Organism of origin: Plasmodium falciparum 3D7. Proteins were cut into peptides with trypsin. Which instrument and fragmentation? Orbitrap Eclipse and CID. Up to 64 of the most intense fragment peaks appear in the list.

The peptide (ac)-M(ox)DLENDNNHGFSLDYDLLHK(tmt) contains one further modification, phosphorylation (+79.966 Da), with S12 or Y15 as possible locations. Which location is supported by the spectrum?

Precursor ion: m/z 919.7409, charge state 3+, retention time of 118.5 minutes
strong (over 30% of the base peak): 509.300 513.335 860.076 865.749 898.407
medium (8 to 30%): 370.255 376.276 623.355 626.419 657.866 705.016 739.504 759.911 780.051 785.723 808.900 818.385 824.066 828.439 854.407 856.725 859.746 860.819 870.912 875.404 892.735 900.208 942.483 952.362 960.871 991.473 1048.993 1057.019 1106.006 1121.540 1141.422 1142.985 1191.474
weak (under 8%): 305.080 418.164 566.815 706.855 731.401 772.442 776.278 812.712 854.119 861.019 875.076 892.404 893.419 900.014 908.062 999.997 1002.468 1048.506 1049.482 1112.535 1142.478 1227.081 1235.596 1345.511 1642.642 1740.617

Supporting ion data: y6^2 at 509.300, y8^2 at 623.355 and b14 at 1740.617. Fit: S12, not Y15. S12 carries the modification: (ac)-M(ox)DLENDNNHGFS(ph)LDYDLLHK(tmt).

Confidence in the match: high
Fragment annotation: b2 (305.08) | y4^2 (370.26) | y1 (376.28) | b3 (418.16) | y6^2 (509.30) | y2 (513.34) | y7^2 (566.82) | y8^2 (623.36) | y3 (626.42) | y9-H3PO4^2 (657.87) | y9^2 (706.86) | y10-H3PO4^2 (731.40) | y4 (739.50) | y11-H3PO4^2 (759.91) | b6 (776.28) | y11^2 (808.90) | y18^3 (818.39) | y12-H3PO4^2 (828.44) | y19^3 (856.73) | parent-CH4SO^3 (898.41) | y14-H3PO4^2 (942.48) | b16-H3PO4^2 (960.87) | y14^2 (991.47) | y15-H3PO4^2 (1000.00) | y15^2 (1048.99) | y16-H3PO4^2 (1057.02) | y16^2 (1106.01) | y17-H3PO4^2 (1121.54) | b9 (1141.42) | b19-H3PO4^2 (1142.48) | b19-H3PO4^2 isotope (1142.99) | b19^2 (1191.47) | y18^2 (1227.08) | y19-H3PO4^2 (1235.60) | b11 (1345.51) | b14-H3PO4 (1642.64) | b14 (1740.62)